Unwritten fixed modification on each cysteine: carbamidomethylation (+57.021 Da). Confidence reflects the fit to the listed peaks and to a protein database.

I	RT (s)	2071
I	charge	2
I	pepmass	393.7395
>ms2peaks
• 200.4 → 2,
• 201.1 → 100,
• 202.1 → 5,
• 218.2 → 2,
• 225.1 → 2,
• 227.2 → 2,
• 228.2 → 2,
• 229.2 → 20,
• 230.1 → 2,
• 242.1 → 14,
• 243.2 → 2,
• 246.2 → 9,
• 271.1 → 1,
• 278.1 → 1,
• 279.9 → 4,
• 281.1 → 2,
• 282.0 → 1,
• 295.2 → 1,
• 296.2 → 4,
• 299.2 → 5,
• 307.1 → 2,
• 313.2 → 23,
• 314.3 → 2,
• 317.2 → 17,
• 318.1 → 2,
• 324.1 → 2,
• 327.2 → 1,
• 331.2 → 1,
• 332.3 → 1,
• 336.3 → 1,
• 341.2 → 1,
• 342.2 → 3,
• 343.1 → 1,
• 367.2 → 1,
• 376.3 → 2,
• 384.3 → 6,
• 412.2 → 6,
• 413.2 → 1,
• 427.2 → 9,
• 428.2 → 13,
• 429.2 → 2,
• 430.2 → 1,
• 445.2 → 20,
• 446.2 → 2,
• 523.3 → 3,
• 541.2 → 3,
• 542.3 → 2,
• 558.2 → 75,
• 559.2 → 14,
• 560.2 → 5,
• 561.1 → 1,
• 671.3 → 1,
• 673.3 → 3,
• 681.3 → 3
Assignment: DLLQAVK - confident, 98%
PTMs: none | Monoisotopic mass: 785.4647 Da | Share of listed intensity explained: 73% | Backbone bonds with an ion: 4 of 6 | Source protein: UDP-N-acetylmuramoyl-tripeptide--D-alanyl-D-alanine ligase (murF, P96613) | Order taken from the database: D1-L2, V6-K7
What each peak is: a2 at 201.1, y2-H2O at 228.2, b2 or y2-NH3 at 229.2, y2 at 246.2, y3-H2O at 299.2, y3 at 317.2, b3 at 342.2, y4-H2O at 427.2, y4-NH3 at 428.2, y4-NH3+i at 429.2, y4 at 445.2, y4+i at 446.2, b5-H2O at 523.3, b5 at 541.2, y5 at 558.2, y5+i at 559.2

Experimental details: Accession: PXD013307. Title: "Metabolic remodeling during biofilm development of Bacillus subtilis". Biological source: Bacillus subtilis subsp. subtilis NCIB 3610 = ATCC 6051 = DSM 10. Digested with trypsin. Fragmentation: HCD. Fragment tolerance: 0.5 m/z.